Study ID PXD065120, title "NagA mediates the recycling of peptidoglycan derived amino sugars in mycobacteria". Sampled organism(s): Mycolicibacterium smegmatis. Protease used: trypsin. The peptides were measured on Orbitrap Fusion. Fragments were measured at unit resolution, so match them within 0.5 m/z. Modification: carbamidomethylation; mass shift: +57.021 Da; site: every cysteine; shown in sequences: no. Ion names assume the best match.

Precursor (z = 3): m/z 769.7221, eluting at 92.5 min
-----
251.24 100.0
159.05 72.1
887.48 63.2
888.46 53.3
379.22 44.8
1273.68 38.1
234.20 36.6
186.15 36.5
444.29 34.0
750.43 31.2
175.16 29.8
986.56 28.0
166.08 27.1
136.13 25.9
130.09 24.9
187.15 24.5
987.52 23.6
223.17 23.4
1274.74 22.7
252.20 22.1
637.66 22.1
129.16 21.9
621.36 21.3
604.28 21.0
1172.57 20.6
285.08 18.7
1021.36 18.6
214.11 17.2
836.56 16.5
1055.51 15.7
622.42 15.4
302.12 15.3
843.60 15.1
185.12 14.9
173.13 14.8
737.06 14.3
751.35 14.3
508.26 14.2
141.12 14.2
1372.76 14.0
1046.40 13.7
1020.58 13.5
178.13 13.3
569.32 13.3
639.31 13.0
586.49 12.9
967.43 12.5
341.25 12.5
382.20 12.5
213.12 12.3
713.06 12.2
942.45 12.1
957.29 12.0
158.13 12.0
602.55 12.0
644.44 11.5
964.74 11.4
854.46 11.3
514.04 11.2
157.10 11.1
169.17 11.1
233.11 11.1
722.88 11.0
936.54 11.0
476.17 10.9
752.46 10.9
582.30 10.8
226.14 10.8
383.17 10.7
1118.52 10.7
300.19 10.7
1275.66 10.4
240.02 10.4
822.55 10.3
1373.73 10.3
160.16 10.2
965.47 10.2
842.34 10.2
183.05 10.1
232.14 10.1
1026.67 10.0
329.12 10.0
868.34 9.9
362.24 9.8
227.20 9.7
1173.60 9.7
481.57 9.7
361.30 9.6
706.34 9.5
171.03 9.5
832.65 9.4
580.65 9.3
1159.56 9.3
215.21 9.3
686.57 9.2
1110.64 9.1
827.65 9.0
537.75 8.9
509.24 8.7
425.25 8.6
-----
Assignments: y1 at 175.16, y2 at 232.14, y4 at 508.26, y5 at 621.36, y6 at 750.43, y7 at 887.48, y7²⁺ at 444.29, y8 at 986.56, y9 at 1172.57, y10 at 1273.68, y11 at 1372.76, y16²⁺ at 936.54, b2 at 251.24, y1-NH3 at 158.13, a2 at 223.17, b3-NH3 or y3-NH3 at 362.24, y3 or b3 at 379.22, y17²⁺ or b17²⁺ at 965.47, imm. W at 159.05, y6 13C at 751.35, y9 13C at 1173.60, y10 13C at 1274.74, y11 13C at 1373.73
Peptide call: LHQGVDGEVVTWVHELEFGR - 99%
Mods: none | Theoretical neutral mass: 2306.1444 Da | Precursor error: +0.0 ppm | Share of listed intensity explained: 37% | Bonds covered: 12 of 19 | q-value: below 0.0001 | Protein: Thymidylate kinase (MSMEG_1873, A0QTK1)